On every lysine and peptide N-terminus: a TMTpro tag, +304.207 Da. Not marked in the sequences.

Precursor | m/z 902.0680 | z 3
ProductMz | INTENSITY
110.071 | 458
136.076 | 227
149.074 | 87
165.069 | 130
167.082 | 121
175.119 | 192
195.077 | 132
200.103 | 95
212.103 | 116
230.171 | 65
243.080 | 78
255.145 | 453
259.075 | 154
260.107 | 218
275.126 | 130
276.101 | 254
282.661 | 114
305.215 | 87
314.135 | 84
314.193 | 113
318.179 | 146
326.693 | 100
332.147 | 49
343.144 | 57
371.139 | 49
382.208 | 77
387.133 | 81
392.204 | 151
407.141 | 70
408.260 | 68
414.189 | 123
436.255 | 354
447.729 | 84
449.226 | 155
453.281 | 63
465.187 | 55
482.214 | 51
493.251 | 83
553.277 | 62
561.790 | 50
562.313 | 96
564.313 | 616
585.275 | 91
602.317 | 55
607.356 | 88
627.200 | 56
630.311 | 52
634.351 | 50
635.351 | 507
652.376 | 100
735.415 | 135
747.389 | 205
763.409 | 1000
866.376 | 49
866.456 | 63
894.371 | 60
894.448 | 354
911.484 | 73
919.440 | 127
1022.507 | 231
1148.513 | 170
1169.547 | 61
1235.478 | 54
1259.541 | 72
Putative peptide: MQAQMQM[+15.9949]QMQGGDGDGGALGHHV (confidence 98%)
Precursor mass error: -4.6 ppm
Share of listed intensity explained: 65%
Bonds covered: 14 of 22
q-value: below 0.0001
Protein's organism: Homo sapiens
Neutral mass: 2703.182 Da
Stretches of unproven order: Q8-Q10, G11-D13, G14-D15, G16-A18, H22-V23
Annotation: 110.071 (immonium H), 200.103 (int QA), 255.145 (y2), 260.107 (int QM), 275.126 (int HH), 276.101 (int QM[+15.9949]), 305.215 (intact tag), 332.147 (int GHH), 392.204 (y3), 407.141 (int MQM[+15.9949]), 408.260 (a1), 436.255 (b1), 449.226 (y4), 562.313 (y5), 564.313 (b2), 607.356 (a3), 635.351 (b3), 735.415 (a4), 747.389 (y8), 763.409 (b4), 866.456 (a5), 894.448 (b5), 919.440 (y10), 1022.507 (b6), 1148.513 (y13), 1169.547 (b7), 1259.541 (y14-17)

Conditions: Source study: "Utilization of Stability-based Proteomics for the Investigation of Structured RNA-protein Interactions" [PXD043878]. Sampled organism(s): Homo sapiens. The sample: strain: LNCaP; material: nuclear lysate. The protease here was trypsin. The instrument in this experiment was Orbitrap Exploris 480; ions were fragmented by HCD.